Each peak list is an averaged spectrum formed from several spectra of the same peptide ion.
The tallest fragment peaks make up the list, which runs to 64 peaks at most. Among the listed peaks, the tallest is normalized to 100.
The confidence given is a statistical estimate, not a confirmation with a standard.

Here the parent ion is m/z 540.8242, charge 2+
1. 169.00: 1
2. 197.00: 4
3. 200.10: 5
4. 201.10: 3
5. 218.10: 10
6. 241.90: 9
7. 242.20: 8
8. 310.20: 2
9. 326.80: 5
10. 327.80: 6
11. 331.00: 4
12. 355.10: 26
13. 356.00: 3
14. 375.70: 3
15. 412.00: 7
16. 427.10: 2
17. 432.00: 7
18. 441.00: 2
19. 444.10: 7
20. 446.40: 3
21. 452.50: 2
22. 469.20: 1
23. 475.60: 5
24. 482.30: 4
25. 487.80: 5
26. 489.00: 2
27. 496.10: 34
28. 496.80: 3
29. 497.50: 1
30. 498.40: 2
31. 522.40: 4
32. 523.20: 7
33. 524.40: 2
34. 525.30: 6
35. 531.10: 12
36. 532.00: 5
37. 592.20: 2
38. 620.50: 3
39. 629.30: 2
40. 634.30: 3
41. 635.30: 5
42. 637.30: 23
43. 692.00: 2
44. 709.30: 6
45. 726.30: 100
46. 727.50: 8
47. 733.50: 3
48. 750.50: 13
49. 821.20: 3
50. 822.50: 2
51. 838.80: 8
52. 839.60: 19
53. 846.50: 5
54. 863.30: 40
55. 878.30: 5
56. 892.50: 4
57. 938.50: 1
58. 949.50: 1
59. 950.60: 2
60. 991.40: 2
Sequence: AAVLPANLIQA
Confidence: 99%
Elemental formula: C49H85N13O14; Theoretical neutral mass: 1079.6339 Da; Bonds covered: 6 of 10
Assigned peaks:
ion	m/z
y2	218.10
y3	331.00
y4	444.10
y7	726.30
y8	839.60
b3	241.90
b4	355.10
b6	523.20
b7	637.30
b8	750.50
b9	863.30
y7-NH3	709.30
b9-NH3	846.50
b4 13C	356.00

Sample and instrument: This sample is of Escherichia coli origin. Dissociation method: CID. Fragments were measured at unit resolution, so match them within 0.5 m/z.